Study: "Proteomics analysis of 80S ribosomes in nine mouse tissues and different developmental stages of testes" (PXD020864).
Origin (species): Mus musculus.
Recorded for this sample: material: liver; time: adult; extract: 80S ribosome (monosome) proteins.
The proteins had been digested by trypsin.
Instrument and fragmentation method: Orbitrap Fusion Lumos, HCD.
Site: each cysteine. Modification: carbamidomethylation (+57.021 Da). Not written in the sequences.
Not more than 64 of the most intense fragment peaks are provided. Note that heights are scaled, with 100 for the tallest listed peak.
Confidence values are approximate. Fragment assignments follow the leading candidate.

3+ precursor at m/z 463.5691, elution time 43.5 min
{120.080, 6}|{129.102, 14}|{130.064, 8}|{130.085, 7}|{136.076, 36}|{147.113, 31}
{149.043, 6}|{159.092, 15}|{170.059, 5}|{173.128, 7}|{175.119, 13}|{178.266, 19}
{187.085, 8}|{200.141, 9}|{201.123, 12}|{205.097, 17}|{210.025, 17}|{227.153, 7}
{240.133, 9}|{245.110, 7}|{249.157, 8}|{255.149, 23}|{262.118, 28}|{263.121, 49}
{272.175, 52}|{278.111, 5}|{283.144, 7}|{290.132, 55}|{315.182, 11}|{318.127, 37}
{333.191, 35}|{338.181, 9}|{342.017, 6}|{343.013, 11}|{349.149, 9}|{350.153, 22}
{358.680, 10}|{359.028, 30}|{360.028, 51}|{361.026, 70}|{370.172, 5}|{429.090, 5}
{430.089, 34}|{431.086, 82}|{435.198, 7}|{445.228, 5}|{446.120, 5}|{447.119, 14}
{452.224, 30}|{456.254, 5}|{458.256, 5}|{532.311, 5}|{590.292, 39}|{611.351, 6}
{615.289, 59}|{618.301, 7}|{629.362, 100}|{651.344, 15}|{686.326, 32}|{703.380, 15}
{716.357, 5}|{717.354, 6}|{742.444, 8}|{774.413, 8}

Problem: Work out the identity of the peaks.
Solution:
120.08 → b(2)-H2O++
136.08 → Imm-Y
175.12 → y(1)
240.13 → b(2)-NH3
338.18 → y(2)
349.15 → internal-AYN
435.20 → y(3)-NH3
452.22 → y(3)
590.29 → b(5)
615.29 → y(4)
686.33 → y(5)
703.38 → b(6)
774.41 → b(7)

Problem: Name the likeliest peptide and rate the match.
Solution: KQFADIAYNYR
Match confidence: almost certain, 99%
Next best: none close

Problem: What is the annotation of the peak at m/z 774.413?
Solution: The ion b(7) accounts for m/z 774.413: the first 7 residues (KQFADIA), charge 1+.